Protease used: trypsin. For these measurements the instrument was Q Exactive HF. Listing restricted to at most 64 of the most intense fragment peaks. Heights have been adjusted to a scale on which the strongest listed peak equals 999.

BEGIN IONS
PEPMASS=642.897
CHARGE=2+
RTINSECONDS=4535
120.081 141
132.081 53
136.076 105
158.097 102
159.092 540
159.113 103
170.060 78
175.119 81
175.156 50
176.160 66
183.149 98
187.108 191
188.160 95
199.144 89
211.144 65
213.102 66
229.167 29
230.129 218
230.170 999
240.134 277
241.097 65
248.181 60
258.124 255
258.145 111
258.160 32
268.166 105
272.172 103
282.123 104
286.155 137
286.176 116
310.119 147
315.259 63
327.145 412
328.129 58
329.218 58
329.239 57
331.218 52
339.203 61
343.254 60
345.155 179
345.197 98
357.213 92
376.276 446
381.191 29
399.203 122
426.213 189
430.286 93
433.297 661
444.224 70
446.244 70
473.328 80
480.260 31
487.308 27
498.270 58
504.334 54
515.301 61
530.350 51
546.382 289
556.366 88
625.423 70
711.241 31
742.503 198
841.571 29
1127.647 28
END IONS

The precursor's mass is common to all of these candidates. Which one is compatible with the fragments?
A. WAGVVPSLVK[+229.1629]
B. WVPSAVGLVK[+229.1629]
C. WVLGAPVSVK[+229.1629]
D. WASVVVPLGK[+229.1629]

D - WASVVVPLGK[+229.1629]. How many b and y ions does each candidate match? 2 for A, 2 for B, 2 for C and 8 for D.

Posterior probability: 0.99
Fragment annotation: 159.092 is imm W, 159.113 is internal SV-CO, 183.149 is internal PL-CO, 187.108 is internal SV, 199.144 is internal VV, 211.144 is internal PL, 230.129 is a2, 230.170 is cleaved tag, 240.134 is internal ASV-H2O, 258.124 is b2, 258.145 is internal ASV, 268.166 is internal PLG, 286.176 is internal SVV, 327.145 is b3-H2O, 345.155 is b3, 357.213 is internal ASVV, 376.276 is y1, 426.213 is b4-H2O, 433.297 is y2, 444.224 is b4, 546.382 is y3, 625.423 is y4-H2O, 742.503 is y5, 841.571 is y6